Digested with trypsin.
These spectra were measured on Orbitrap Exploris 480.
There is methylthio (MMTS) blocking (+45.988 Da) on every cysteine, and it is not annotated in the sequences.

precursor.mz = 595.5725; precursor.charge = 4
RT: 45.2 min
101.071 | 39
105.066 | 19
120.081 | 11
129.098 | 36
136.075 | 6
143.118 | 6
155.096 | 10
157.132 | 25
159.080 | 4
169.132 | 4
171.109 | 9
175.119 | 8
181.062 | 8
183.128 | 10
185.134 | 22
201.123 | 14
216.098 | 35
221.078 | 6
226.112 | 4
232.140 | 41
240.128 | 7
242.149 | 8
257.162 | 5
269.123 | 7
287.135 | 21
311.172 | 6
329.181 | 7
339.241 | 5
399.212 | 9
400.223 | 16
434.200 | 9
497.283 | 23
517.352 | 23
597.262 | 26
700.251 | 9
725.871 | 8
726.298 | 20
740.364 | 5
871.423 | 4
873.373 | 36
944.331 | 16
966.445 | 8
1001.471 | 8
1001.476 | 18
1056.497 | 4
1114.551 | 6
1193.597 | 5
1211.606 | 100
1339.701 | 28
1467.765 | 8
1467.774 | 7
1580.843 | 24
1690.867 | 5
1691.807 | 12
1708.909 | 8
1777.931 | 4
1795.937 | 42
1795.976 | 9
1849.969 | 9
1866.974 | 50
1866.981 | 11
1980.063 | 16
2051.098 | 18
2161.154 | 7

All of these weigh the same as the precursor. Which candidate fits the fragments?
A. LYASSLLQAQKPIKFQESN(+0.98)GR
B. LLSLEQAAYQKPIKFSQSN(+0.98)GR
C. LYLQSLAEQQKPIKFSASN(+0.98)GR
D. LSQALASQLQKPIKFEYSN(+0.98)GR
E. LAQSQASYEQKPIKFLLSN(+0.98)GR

Answer: D
Ion matches (b and y): 4 for A, 3 for B, 3 for C, 20 for D and 5 for E.

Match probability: 0.99
Peak assignments: y1 175.119 | y2 232.140 | y4 434.200 | y5 597.262 | y6 726.298 | y7 873.373 | y8 1001.471 | y9 1114.551 | y10 1211.606 | y11 1339.701 | y12 1467.765 | y13 1580.843 | y14 1708.909 | y15 1795.937 | y16 1866.974 | y17 1980.063 | y18 2051.098 | b2 201.123 | b3 329.181 | b4 400.223 | y10-H2O 1193.597 | y12-NH3++ 725.871 | y15-H2O 1777.931 | y19-H2O 2161.154 | b3-H2O 311.172 | internal-SQ 216.098 | internal-QL 242.149 | internal-QK 257.162 | internal-SQA-H2O 269.123 | internal-SQA 287.135 | internal-KPI 339.241 | imm(Q) 101.071 | imm(F) 120.081 | imm(Y) 136.075